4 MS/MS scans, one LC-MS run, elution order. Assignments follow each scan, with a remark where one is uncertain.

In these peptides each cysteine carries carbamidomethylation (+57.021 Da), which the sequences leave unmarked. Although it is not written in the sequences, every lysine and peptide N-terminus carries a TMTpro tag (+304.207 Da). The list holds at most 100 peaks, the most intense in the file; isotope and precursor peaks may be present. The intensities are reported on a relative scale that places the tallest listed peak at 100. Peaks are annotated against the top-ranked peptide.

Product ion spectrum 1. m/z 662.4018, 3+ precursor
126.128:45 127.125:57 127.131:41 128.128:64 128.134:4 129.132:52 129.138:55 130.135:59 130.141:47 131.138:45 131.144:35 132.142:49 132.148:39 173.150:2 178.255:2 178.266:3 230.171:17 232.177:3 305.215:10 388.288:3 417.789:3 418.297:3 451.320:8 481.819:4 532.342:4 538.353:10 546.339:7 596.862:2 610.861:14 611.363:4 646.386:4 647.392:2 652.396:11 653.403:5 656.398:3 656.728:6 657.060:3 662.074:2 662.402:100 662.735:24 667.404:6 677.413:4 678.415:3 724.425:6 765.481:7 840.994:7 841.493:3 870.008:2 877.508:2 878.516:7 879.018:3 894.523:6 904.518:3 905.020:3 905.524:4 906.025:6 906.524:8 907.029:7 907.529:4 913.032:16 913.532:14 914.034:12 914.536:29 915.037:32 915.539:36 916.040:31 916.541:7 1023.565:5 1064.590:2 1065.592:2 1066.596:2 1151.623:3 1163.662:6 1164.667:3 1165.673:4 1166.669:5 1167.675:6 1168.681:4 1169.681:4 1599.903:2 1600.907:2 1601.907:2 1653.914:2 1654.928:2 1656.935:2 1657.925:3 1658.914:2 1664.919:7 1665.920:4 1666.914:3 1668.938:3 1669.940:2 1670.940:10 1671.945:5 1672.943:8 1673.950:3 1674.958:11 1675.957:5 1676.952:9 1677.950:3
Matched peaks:
mz,ion
451.320,y1+ +K
538.353,y2+ +S
652.396,y3+ +N
765.481,y4+ +L
894.523,y5+ +E
1023.565,y6+ +E
1151.623,y7+ +Q
417.789,b2++ +PK
481.819,b3++ +Q
546.339,b4++ +E
610.861,b5++ +E
667.404,b6++ +L
724.425,b7++ +N
656.398,parent-H2O+++
656.728,parent-NH3+++
662.402,parent+++
305.215,cleaved tag
126.128,reporter ion
127.125,reporter ion
127.131,reporter ion
128.128,reporter ion
128.134,reporter ion
129.132,reporter ion
129.138,reporter ion
130.135,reporter ion
130.141,reporter ion
131.138,reporter ion
131.144,reporter ion
132.142,reporter ion
132.148,reporter ion
611.363,b5++ iso1
653.403,y3+ iso1
657.060,parent-NH3+++ iso1
662.735,parent+++ iso1
Peptide candidates:
1. PKQEELNSK: near certain

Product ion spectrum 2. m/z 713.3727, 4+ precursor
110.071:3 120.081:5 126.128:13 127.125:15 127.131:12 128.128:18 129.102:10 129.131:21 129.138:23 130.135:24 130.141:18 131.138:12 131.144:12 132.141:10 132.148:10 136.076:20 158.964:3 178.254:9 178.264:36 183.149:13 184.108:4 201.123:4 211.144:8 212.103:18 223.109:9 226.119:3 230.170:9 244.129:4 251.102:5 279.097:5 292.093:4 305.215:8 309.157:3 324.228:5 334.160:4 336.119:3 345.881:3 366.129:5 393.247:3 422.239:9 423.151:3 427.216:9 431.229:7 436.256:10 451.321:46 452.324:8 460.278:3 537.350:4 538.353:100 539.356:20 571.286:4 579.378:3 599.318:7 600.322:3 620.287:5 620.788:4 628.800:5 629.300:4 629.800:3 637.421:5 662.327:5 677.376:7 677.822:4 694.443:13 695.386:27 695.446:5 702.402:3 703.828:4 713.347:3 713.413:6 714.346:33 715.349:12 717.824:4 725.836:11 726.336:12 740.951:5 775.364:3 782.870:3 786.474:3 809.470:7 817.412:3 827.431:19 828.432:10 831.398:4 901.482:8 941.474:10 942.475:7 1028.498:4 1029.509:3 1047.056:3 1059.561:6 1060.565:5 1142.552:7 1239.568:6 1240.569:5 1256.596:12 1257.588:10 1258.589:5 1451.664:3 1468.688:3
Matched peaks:
mz,ion
451.321,y1+ +K
538.353,y2+ +S
637.421,y3+ +V
694.443,y4+ +G
809.470,y5+ +D
1059.561,y7+ +SY
436.256,b1+ +M
599.318,b2+ +Y
827.431,b4+ +DL
941.474,b5+ +N
1028.498,b6+ +S
1142.552,b7+ +N
1256.596,b8+ +N
1239.568,b8-NH3+
226.119,GVS-H2O internal
244.129,GVS internal
309.157,PNP internal
324.228,PII internal
336.119,YDG internal
366.129,SYD internal
422.239,PNPI internal
423.151,SYDG internal
136.076,imm. Y
305.215,cleaved tag
126.128,reporter ion
127.125,reporter ion
127.131,reporter ion
128.128,reporter ion
129.131,reporter ion
129.138,reporter ion
130.135,reporter ion
130.141,reporter ion
131.138,reporter ion
131.144,reporter ion
132.141,reporter ion
132.148,reporter ion
452.324,y1+ iso1
539.356,y2+ iso1
600.322,b2+ iso1
695.446,y4+ iso1
828.432,b4+ iso1
942.475,b5+ iso1
1029.509,b6+ iso1
1060.565,y7+ iso1
1240.569,b8-NH3+ iso1
Peptide candidates:
1. MYDLNSNNPNPIISYDGVSK as its M+1 isotope: very likely

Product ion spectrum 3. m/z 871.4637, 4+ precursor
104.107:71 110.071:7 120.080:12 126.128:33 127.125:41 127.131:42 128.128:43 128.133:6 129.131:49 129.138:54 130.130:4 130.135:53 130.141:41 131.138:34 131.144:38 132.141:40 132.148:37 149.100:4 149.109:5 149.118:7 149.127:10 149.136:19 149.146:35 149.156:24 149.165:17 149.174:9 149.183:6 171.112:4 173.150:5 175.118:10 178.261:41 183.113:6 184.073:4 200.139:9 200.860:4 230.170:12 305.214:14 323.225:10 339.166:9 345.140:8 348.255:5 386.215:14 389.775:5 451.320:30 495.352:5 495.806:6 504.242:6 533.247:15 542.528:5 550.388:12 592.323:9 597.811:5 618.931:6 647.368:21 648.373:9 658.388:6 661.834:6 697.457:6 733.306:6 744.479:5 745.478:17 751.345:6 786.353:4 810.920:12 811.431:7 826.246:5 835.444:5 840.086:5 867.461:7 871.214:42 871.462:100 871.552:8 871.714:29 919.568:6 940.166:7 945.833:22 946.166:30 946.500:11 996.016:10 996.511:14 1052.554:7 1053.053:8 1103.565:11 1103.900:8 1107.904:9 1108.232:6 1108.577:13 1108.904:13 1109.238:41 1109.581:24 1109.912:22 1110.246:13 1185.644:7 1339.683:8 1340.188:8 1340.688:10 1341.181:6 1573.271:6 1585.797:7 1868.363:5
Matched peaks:
mz,ion
175.118,y1+ +R
386.215,y3+ +PN
919.568,y5+ +TK
495.806,y6++ +A
945.833,y21+++
647.368,b3+ +LND
597.811,b7++
661.834,b8++ +Q
810.920,b11++ +IGQ
867.461,b12++ +L
996.016,b14++ +QE
1052.554,b15++ +L
871.214,parent++++
120.080,imm. F
305.214,cleaved tag
126.128,reporter ion
127.125,reporter ion
127.131,reporter ion
128.128,reporter ion
128.133,reporter ion
129.131,reporter ion
129.138,reporter ion
130.130,reporter ion
130.135,reporter ion
130.141,reporter ion
131.138,reporter ion
131.144,reporter ion
132.141,reporter ion
132.148,reporter ion
648.373,b3+ iso1
871.462,parent++++ iso1
871.714,parent++++ iso2
946.166,y21+++ iso1
946.500,y21+++ iso2
996.511,b14++ iso1
1053.053,b15++ iso1
Peptide candidates:
1. LNDFRDEQIGQLQELMQEATKPNR as its M+1 isotope: very likely

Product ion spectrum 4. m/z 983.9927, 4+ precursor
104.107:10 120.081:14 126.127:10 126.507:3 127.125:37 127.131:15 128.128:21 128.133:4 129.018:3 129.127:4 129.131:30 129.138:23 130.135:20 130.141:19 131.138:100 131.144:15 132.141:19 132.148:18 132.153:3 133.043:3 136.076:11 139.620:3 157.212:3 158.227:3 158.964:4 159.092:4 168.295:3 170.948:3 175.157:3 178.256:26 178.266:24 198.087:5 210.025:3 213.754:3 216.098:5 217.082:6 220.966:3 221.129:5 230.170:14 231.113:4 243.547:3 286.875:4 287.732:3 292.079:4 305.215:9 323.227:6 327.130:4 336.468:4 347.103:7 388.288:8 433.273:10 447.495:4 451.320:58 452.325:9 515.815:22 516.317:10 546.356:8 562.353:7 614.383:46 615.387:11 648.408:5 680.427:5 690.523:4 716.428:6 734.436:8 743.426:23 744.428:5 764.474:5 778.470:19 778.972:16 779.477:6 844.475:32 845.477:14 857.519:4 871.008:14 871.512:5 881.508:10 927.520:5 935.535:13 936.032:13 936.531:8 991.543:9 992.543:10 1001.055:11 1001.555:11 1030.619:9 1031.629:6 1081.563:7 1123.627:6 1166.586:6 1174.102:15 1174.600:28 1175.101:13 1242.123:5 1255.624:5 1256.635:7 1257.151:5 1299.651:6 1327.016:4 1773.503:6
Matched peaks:
mz,ion
451.320,y1+ +K
614.383,y2+ +Y
743.426,y3+ +E
844.475,y4+ +T
991.543,y5+ +F
433.273,b1+ +Q
546.356,b2+ +L
734.436,b4+ +TS
881.508,b5+ +F
1123.627,b7+ +IE
778.470,b8++ +K
871.008,b10++ +GQ
935.535,b11++ +E
1001.055,b12++ +M
1174.102,b15++ +CAD
1255.624,b16++ +Y
716.428,b4-H2O+
992.543,b12-NH3++
217.082,SE internal
292.079,MC internal
347.103,CAD internal
562.353,EK internal
120.081,imm. F
133.043,imm. C(cam)
136.076,imm. Y
305.215,cleaved tag
126.127,reporter ion
127.125,reporter ion
127.131,reporter ion
128.128,reporter ion
128.133,reporter ion
129.127,reporter ion
129.131,reporter ion
129.138,reporter ion
130.135,reporter ion
130.141,reporter ion
131.138,reporter ion
131.144,reporter ion
132.141,reporter ion
132.148,reporter ion
132.153,reporter ion
452.325,y1+ iso1
615.387,y2+ iso1
744.428,y3+ iso1
778.972,b8++ iso1
779.477,b8++ iso2
845.477,y4+ iso1
871.512,b10++ iso1
936.032,b11++ iso1
936.531,b11++ iso2
1001.555,b12++ iso1
1174.600,b15++ iso1
1175.101,b15++ iso2
Peptide candidates:
1. QLTSFIEKGQEMCADYSEN[Deamidated]TFTEYK: likely
2. QLTSFIEKGQEMCADYSENTFTEYK as its M+1 isotope: long shot

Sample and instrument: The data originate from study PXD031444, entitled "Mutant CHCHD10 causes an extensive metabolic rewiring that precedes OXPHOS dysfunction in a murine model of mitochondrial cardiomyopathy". Sampled organism(s): Mus musculus. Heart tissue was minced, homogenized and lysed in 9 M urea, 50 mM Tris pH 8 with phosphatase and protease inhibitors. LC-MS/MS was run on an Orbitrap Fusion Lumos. The peptides come from proteins digested with trypsin. Spectra were recorded on Orbitrap Fusion Lumos using HCD fragmentation.